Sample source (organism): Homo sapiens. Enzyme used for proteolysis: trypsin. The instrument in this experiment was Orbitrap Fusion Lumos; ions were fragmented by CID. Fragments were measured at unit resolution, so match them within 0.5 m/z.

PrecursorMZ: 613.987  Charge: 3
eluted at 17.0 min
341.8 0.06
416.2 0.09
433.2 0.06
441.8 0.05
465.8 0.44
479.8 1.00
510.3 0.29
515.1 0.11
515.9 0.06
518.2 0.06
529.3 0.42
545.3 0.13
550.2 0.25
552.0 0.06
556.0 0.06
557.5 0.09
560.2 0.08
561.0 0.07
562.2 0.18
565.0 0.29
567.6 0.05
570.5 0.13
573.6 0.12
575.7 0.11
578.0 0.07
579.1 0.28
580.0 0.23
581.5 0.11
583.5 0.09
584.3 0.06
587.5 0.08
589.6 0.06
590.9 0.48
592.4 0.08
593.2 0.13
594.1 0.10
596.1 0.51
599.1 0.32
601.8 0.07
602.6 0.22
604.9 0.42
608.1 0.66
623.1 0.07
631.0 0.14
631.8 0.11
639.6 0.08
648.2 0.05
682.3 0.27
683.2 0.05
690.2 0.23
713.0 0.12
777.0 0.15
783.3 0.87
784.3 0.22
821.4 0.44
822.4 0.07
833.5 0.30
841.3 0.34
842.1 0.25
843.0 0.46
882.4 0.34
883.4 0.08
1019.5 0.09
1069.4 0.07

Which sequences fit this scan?
(+304.21)-QEQMHVTHEQIR [almost certain]

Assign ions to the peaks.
{"y3": 416.2, "b1": 433.2, "y7++": 441.8, "b5++": 479.8, "y8++": 510.3, "b6++": 529.3, "y4": 545.3, "b2": 562.2, "y9++": 575.7, "parent-H2O+++": 608.1, "b8++": 648.2, "y5": 682.3, "y5 13C": 683.2, "b3": 690.2, "b9++": 713.0, "b10++": 777.0, "y6": 783.3, "y6 13C": 784.3, "b4": 821.4, "b4 13C": 822.4, "b11++": 833.5, "y7": 882.4, "y7 13C": 883.4, "y8": 1019.5}

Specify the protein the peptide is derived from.
Titin (TTN, Q8WZ42), residues 503 to 514.

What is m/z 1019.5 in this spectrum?
The m/z 1019.5 peak is y8, meaning the last 8 residues (HVTHEQIR), charge 1+.

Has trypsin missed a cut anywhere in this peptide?
None.